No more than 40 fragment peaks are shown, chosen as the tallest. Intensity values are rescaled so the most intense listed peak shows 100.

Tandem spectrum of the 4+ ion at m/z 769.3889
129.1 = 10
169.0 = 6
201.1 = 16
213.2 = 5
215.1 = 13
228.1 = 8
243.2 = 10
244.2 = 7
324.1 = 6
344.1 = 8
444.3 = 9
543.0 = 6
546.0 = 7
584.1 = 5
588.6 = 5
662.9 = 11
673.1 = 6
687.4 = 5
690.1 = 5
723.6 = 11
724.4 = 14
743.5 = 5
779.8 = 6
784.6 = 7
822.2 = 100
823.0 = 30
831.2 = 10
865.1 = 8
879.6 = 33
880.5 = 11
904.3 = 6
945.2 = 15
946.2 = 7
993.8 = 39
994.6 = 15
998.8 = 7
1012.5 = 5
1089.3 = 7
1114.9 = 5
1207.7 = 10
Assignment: ELVQSTTSENPMDPVTFIQTLPSDLRR
Certainty: fairly high
Modifications: none
Molecular formula: C132H216N36O46S
Precursor error: -4.1 ppm
Bond coverage: 9 of 26
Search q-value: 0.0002
Species: Xenopus laevis
Order not shown by the fragments: E1-L2, V3-S8, E9-N10, P14-V15, T16-L21, P22-D24, L25-R27
Marked peaks: y3 444.3; y6 743.5; y12²⁺ 724.4; y14²⁺ 822.2; y15²⁺ 879.6; y16²⁺ 945.2; y17²⁺ 993.8; y17³⁺ 662.9; y19²⁺ 1114.9; b2 243.2; a2 215.1

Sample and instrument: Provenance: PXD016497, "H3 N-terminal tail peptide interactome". The sample under study is from Xenopus laevis. Conditions of this sample: material: egg extract; extract: biotinylated H3.3 N-terminal tail peptide pull-down, streptavidin beads. Proteins were digested with trypsin. Fragment spectra were generated by HCD and measured on Orbitrap Fusion. Expect fragment mass errors of up to 0.5 m/z.